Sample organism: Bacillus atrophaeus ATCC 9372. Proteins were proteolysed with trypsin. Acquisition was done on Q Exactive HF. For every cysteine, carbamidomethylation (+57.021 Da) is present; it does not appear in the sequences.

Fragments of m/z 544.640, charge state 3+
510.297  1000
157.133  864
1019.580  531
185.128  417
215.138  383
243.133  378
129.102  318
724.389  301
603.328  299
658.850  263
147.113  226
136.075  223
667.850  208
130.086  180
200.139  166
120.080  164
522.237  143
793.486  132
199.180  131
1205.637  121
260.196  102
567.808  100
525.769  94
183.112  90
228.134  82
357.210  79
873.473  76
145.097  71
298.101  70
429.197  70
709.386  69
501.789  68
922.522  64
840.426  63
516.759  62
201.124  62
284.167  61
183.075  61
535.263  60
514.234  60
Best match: ALLEADPEYRLTLK
Estimated confidence: 0.99
Explained intensity: 79%
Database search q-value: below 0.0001
Protein: Small ribosomal subunit protein uS9 (rpsI, A0ABM5M3Q0)
Taxon: Bacillus atrophaeus
Precursor neutral mass: 1630.898 Da
Residues whose order the peaks leave open: A1-L2, Y9-T12
Ions assigned: {"y1-H2O": 129.102, "y1-NH3": 130.086, "imm. Y": 136.075, "y1": 147.113, "a2": 157.133, "b2": 185.128, "internal LT": 215.138, "internal LE": 243.133, "y2": 260.196, "internal LEAD": 429.197, "y8-NH3²⁺": 501.789, "y8²⁺": 510.297, "y9²⁺": 567.808, "y10²⁺": 603.328, "y11-H2O²⁺": 658.850, "y11²⁺": 667.850, "y12²⁺": 724.389, "y6": 793.486, "y7": 922.522, "y8": 1019.580, "y10": 1205.637}